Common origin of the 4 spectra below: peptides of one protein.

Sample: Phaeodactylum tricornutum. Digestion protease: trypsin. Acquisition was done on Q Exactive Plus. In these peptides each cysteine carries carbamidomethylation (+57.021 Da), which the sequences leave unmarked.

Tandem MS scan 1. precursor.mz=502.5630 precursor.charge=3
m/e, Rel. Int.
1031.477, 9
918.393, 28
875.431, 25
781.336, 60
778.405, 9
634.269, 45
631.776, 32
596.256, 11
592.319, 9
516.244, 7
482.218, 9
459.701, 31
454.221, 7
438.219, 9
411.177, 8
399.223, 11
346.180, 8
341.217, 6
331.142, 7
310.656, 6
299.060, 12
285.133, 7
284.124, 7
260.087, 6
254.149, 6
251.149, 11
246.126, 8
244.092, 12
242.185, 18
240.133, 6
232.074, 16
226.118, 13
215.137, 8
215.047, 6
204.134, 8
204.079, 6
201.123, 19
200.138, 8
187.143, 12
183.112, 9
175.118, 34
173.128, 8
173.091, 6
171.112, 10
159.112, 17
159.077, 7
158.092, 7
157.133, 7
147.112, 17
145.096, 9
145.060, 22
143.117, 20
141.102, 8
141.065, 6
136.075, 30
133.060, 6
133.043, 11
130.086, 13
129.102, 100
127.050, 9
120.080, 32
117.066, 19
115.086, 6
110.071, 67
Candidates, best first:
* GSVACLHFGCQNR, probability 99%
Peak assignments:
110.071  imm H
781.336  y6
634.269  y5
175.118  y1
120.080  imm F
631.776  y10 2+
459.701  y7 2+
918.393  y7
145.060  b2
143.117  internal VA-CO
117.066  a2
232.074  internal AC
226.118  b3-H2O
251.149  internal LH
133.043  imm C(cam)
596.256  y9 2+
171.112  internal VA
127.050  b2-H2O
1031.477  y8
482.218  internal ACLH
411.177  internal CLH
158.092  y1-NH3
516.244  y8 2+
285.133  internal HF
331.142  internal VAC
204.079  internal AC-CO

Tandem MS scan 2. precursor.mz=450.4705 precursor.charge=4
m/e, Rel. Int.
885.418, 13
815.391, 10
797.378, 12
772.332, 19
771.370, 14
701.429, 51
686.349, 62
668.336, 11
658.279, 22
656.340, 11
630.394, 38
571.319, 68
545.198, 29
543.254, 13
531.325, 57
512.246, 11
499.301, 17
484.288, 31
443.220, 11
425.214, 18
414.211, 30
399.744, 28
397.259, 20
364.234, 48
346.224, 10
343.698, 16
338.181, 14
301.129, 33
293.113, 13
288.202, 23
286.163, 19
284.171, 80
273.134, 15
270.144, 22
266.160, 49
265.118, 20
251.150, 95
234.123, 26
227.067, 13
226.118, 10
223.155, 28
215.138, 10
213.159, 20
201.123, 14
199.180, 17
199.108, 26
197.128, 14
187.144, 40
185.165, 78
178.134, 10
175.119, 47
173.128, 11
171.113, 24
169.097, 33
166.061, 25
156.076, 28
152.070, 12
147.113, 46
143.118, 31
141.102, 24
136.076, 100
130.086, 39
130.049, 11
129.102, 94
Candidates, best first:
* VLLHYEDNEDSSLHK, probability 99%
Peak assignments:
136.076  imm Y
129.102  y1-H2O
284.171  y2
185.165  a2
571.319  y5
686.349  y6
266.160  y2-H2O
364.234  internal LLH
147.113  y1
130.086  y1-NH3
484.288  y4
414.211  internal LHY
545.198  internal HYED
397.259  y3
213.159  b2
286.163  y5 2+
425.214  internal SSLH
338.181  internal SLH
543.254  internal LHYE
797.378  y7-H2O
668.336  y6-H2O
815.391  y7

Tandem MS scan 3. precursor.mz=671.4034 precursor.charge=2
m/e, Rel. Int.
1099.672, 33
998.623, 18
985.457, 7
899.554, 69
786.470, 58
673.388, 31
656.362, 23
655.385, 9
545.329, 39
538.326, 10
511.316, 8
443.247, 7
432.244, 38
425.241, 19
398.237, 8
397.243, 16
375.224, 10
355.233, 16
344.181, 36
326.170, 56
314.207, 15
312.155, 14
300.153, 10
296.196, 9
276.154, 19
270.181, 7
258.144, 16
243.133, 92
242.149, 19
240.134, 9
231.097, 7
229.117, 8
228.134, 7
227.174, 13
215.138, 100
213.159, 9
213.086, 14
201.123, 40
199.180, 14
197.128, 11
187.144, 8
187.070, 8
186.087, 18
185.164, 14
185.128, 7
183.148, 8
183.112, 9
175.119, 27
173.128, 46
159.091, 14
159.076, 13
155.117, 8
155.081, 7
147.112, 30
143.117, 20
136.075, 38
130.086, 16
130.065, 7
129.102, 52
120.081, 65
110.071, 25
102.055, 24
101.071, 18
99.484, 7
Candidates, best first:
* LETVLLQLGVEK, probability 99%
Peak assignments:
215.138  a2
243.133  b2
899.554  y8
786.470  y7
326.170  b3-H2O
129.102  y1-H2O
173.128  internal TV-CO
201.123  internal TV
545.329  y5
432.244  y4
344.181  b3
1099.672  y10
673.388  y6
147.112  y1
102.055  imm E
656.362  y6-NH3
276.154  y2
242.149  internal LQ
425.241  b4-H2O
998.623  y9
101.071  imm Q
258.144  y2-H2O
130.086  y1-NH3
355.233  internal LLQ
314.207  internal TVL
185.164  internal VL-CO
199.180  internal LL-CO
213.086  internal ET-H2O
227.174  internal LL
538.326  b5-H2O
375.224  y3
296.196  internal TVL-H2O
183.112  internal TV-H2O
213.159  internal VL
398.237  internal QLGV
229.117  internal VE
443.247  b4
231.097  internal ET
270.181  internal LGV

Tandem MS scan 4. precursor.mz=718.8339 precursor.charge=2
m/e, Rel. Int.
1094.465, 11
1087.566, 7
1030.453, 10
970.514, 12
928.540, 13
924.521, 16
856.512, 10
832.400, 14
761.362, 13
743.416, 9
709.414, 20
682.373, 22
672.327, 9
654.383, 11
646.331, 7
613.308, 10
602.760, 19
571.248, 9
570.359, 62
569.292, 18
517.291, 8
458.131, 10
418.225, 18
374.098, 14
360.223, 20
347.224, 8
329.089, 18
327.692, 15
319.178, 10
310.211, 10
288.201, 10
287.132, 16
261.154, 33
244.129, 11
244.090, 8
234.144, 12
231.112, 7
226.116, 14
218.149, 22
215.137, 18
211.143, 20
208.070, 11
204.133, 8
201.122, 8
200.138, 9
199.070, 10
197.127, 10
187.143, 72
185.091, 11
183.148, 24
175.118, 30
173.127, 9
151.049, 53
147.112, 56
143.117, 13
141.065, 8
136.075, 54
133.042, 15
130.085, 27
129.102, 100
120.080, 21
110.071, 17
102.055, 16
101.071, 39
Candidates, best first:
* TLQDM(ox)ADEVAEAK, probability 99%
Peak assignments:
129.102  y1-H2O
187.143  a2
147.112  y1
101.071  imm Q
130.085  y1-NH3
218.149  y2
602.760  y11-H2O 2+
418.225  y4
215.137  b2
102.055  imm E
832.400  y8
761.362  y7
1094.465  y10
197.127  b2-H2O
200.138  y2-H2O
201.122  y2-NH3
517.291  y5
646.331  y6

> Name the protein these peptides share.
CHORD domain-containing protein (PTTT1_LOCUS38897, A0A8J9TTU7).

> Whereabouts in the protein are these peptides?
VLLHYEDNEDSSLHK (3-17), TLQDMADEVAEAK (105-117), GSVACLHFGCQNR (126-138), LETVLLQLGVEK (239-250).

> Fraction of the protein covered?
Sequence coverage is 18% (53 of 301 residues).